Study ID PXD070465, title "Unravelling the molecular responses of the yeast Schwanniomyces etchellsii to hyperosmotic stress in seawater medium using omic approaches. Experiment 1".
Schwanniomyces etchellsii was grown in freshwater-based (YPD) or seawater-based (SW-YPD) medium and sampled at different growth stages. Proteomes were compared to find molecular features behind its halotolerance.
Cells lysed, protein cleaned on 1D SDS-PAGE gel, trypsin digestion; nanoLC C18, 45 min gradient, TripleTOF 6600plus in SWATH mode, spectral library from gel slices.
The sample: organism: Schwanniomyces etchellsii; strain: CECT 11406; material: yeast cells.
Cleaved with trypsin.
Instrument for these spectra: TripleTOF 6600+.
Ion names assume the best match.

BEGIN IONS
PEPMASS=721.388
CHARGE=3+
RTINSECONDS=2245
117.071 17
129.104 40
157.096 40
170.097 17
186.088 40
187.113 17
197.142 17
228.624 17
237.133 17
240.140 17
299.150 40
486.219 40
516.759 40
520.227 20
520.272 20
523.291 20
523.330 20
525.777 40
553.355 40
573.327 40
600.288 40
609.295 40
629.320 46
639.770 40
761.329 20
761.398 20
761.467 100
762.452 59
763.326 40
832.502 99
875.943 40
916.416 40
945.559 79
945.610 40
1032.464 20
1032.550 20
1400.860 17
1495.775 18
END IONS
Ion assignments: y1-H2O+ at 129.10, y6+ at 761.47, b6+ at 763.33, y7+ at 832.50, b8-NH3+ at 916.42, y8+ at 945.56
Possible peptides:
1. QDYDLQLGVNALAPYLLQK 0.60
2. something unlisted 0.40
Measured neutral mass: 2161.142 Da